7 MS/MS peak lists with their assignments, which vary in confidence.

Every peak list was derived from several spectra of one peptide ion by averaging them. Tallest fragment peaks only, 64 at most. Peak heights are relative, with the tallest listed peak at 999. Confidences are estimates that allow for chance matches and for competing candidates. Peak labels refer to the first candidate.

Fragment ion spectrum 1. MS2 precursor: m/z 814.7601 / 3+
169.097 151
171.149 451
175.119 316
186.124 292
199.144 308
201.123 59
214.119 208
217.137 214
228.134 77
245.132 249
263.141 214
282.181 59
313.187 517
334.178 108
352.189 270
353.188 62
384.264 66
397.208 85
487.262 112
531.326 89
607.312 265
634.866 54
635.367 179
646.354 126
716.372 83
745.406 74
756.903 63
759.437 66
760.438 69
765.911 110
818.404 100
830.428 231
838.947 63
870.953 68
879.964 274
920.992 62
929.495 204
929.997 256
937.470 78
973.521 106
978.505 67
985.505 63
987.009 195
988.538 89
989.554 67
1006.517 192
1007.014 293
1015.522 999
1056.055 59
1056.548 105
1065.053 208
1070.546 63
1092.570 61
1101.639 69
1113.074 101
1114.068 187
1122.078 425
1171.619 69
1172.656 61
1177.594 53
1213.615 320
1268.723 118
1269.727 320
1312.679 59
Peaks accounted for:
171.149  a2
175.119  y1
199.144  b2
487.262  y7^2+
716.372  y11^2+
745.406  y5
756.903  y12-H2O^2+
765.911  y12^2+
830.428  y13^2+
870.953  y14-H2O^2+
879.964  y14^2+
920.992  y15-NH3^2+
929.495  y15^2+
929.997  y15^2+ M+1
973.521  y7
978.505  y16-NH3^2+
987.009  y16^2+
1006.517  y17-H2O^2+
1007.014  y17-NH3^2+
1015.522  y17^2+
1056.055  y18-H2O^2+
1056.548  y18-H2O^2+ M+1
1065.053  y18^2+
Top hit: VVN[+0.9840]VGDVVEVMVLDIDEERRR (high)
Calculated monoisotopic mass: 2441.2584 Da
Protein: Small ribosomal subunit protein bS1 (rpsA, P0AG67)
Order taken from the database: M11-D14, I15-D16, E17-R20

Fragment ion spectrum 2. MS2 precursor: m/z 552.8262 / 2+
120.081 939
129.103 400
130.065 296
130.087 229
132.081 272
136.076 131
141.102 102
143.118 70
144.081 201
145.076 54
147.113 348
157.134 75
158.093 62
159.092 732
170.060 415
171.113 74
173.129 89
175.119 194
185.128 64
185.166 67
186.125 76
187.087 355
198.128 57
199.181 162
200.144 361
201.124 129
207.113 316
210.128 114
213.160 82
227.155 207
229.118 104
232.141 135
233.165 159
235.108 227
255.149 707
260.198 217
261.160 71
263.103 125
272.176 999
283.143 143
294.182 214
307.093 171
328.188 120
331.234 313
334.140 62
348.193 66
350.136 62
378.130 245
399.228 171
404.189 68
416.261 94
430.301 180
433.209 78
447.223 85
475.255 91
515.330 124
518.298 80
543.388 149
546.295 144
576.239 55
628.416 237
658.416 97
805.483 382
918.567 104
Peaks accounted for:
120.081  F immonium
129.103  y1-H2O
130.087  y1-NH3
147.113  y1
159.092  W immonium
260.198  y2
272.176  a2
328.188  int(DIV)
331.234  y3
399.228  int(DIVA)
430.301  y4
475.255  int(FDIV)
543.388  y5
658.416  y6
805.483  y7
918.567  y8
Top hit: WIFDIVALK (high)
Calculated monoisotopic mass: 1103.6379 Da
Order taken from the database: none

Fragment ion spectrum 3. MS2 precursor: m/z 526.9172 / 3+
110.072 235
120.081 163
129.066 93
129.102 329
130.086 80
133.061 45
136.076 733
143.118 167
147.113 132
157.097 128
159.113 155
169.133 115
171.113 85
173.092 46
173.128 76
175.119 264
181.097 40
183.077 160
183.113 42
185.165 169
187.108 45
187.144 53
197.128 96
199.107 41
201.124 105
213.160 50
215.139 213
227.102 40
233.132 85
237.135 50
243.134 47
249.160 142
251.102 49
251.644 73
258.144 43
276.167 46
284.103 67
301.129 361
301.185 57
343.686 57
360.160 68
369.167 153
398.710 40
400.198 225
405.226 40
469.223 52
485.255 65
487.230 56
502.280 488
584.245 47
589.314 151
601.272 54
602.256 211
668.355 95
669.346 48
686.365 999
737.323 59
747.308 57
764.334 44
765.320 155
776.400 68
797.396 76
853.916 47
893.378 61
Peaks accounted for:
110.072  H immonium
136.076  Y immonium
159.113  int(VS-CO)
175.119  y1
187.108  int(VS)
237.135  int(HV)
251.644  y4^2+
301.129  b2
343.686  y6^2+
398.710  y7-H2O^2+
400.198  b3
405.226  y3
469.223  b4-H2O
485.255  y4-NH3
487.230  b4
502.280  y4
584.245  b5-H2O
589.314  y5
602.256  b5
668.355  y6-H2O
669.346  y6-H2O M+1
686.365  y6
737.323  a6
747.308  b6-H2O
765.320  b6
797.396  y7-NH3
893.378  b7
Top hit: YHVSN[+0.9840]YQPSPMVR (high)
Calculated monoisotopic mass: 1577.7297 Da
Protein: Uncharacterized protein YggE (yggE, P0ADS6)
Order taken from the database: Y1-H2, M11-V12

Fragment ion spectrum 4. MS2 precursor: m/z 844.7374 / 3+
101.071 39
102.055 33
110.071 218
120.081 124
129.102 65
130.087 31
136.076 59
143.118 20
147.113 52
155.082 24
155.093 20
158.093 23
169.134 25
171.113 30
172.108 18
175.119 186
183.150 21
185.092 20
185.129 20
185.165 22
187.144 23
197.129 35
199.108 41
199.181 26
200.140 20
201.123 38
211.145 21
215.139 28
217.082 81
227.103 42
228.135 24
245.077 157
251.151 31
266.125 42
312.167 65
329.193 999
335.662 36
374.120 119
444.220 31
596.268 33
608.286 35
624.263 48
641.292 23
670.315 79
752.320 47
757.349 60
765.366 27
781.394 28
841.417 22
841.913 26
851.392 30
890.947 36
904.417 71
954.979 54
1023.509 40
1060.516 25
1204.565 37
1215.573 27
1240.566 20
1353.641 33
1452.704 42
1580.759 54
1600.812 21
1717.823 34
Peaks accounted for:
101.071  Q immonium
102.055  E immonium
110.071  H immonium
120.081  F immonium
143.118  int(IG-CO)
155.082  int(PG)
158.093  y1-NH3
171.113  int(IG)
175.119  y1
185.092  int(SP)
187.144  int(LT-CO)
197.129  int(LT-H2O)
199.108  int(PE-CO)
200.140  int(QV-CO)
215.139  int(LT)
217.082  a2
227.103  int(PE)
228.135  int(QV)
245.077  b2
251.151  int(LH)
266.125  int(HQ)
312.167  y3-NH3
329.193  y3
335.662  y6^2+
444.220  y4
608.286  b10^2+
670.315  y6
757.349  y7
765.366  b14^2+
904.417  y8
1060.516  y10
1204.565  y12
1215.573  b10
Top hit: DEELHQVLTQIGSGVFSPEDPGR with a sodium ion in place of a proton (+21.982 Da) (unlocalised) (high)
Protein: Glycogen phosphorylase (glgP, P0AC86)

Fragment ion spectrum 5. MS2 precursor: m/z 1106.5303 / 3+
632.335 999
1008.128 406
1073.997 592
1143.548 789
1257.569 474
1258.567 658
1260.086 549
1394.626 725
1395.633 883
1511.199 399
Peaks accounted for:
632.335  y5
1073.997  y18^2+
1257.569  y10
1258.567  y10 M+1
1394.626  y11
1395.633  b14-NH3
Top hit: VVVGPANYFSHPGSFNHLHDFFTDEQLSR (low)

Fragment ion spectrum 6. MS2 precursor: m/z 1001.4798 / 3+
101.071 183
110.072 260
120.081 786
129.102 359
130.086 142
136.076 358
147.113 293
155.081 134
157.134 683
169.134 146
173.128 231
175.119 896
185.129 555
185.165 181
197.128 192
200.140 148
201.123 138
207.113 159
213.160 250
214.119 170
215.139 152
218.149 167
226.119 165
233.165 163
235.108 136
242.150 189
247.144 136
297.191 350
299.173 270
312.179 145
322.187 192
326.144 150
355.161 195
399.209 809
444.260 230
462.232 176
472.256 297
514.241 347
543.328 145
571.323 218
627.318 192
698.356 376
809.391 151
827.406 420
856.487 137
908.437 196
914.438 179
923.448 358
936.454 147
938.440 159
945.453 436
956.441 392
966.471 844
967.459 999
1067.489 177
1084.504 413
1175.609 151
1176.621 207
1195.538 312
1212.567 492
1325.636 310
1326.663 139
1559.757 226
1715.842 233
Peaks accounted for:
101.071  Q immonium
110.072  H immonium
120.081  F immonium
175.119  y1
299.173  int(VAQ)
312.179  y2
326.144  int(NPGG)
399.209  y3
472.256  int(PGGIF)
514.241  y4
571.323  int(PGGIFV)
627.318  y5
698.356  y6
809.391  y7-H2O
827.406  y7
914.438  y16-H2O^2+
923.448  y16^2+
938.440  y8-H2O
956.441  y8
1067.489  y9-NH3
1084.504  y9
1195.538  y10-NH3
1212.567  y10
1325.636  y11
Top hit: C[+57.0215]LNPGGIFVAQNGVCFLQQEEAIDSHR (fairly high)
Calculated monoisotopic mass: 3001.4175 Da
Protein: Polyamine aminopropyltransferase (speE, P09158)
Order taken from the database: C1-Q11, N12-F16

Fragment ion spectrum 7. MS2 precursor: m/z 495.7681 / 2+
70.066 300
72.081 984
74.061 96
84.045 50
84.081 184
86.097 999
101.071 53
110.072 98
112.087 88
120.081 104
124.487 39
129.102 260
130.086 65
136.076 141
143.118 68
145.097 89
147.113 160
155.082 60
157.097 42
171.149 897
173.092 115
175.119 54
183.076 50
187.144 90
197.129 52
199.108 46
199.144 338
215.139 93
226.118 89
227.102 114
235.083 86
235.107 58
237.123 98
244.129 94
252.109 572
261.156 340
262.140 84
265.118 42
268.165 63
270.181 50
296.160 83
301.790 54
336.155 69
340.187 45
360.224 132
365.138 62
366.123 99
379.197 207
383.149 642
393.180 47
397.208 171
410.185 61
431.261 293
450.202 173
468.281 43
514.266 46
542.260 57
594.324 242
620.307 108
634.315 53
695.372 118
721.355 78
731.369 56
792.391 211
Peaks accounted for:
72.081  V immonium
74.061  T immonium
84.081  K-NH3 immonium
86.097  L/I immonium
129.102  y1-H2O
130.086  y1-NH3
145.097  int(AT-CO)
147.113  y1
155.082  int(AT-H2O)
171.149  a2
173.092  int(AT)
199.144  b2
244.129  y2-H2O
262.140  y2
270.181  b3
393.180  y3
450.202  y4
620.307  y6
721.355  y7
792.391  y8
Top hit: VVATGIGMDK (high)
Calculated monoisotopic mass: 989.5216 Da
Protein: Cell division protein FtsZ (ftsZ, P0A9A6)
Order taken from the database: G5-I6

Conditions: The sample derives from Escherichia coli. Spectra were acquired by HCD fragmentation.